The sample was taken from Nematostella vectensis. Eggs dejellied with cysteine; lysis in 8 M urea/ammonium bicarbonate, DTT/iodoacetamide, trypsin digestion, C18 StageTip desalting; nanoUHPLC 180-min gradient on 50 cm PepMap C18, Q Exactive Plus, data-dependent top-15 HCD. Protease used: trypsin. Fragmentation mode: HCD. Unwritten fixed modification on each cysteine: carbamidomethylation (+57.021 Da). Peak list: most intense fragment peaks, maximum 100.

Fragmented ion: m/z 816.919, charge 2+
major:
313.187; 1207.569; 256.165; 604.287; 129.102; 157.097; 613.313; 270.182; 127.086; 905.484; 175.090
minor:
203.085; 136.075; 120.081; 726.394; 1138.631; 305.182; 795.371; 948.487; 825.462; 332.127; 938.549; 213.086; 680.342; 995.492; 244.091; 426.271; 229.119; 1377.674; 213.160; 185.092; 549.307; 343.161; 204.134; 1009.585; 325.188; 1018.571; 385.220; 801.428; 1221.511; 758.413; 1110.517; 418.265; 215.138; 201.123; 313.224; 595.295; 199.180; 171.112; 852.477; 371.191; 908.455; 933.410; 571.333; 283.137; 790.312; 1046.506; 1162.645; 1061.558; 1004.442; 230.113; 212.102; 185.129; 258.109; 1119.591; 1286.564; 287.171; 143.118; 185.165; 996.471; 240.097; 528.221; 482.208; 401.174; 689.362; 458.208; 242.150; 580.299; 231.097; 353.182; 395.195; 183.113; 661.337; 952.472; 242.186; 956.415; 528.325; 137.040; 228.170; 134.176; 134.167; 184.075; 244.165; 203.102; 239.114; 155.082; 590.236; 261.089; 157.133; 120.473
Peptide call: [+43.0058]-LVGLPDSLDMMLTGK
Confidence: fairly confident
Mods: carbamylation on the N-terminus | Formula: C70H121N17O23S2 | Theoretical neutral mass: 1631.8263 Da | Explained intensity: 59% | Bonds covered: 13 of 14 | From protein: enoyl-CoA hydratase (NEMVEDRAFT_v1g189124, A7SF39) | Protein positions: 199-213 | Taxon: Nematostella vectensis
Peak labels: {"313.187": "b3", "1207.569": "y11", "256.165": "b2", "604.287": "y11^2", "129.102": "a1", "157.097": "b1", "270.182": "internal VGL", "305.182": "y3", "795.371": "y7", "213.086": "internal PD", "680.342": "y6", "995.492": "y9", "426.271": "b4", "229.119": "internal LD", "1377.674": "y13", "185.092": "internal PD-CO", "549.307": "y5", "204.134": "y2", "1110.517": "y10", "418.265": "y4", "215.138": "internal LT", "201.123": "internal SL", "171.112": "internal GL", "908.455": "y8", "287.171": "y3-H2O", "143.118": "internal GL-CO", "183.113": "internal SL-H2O", "228.170": "a2"}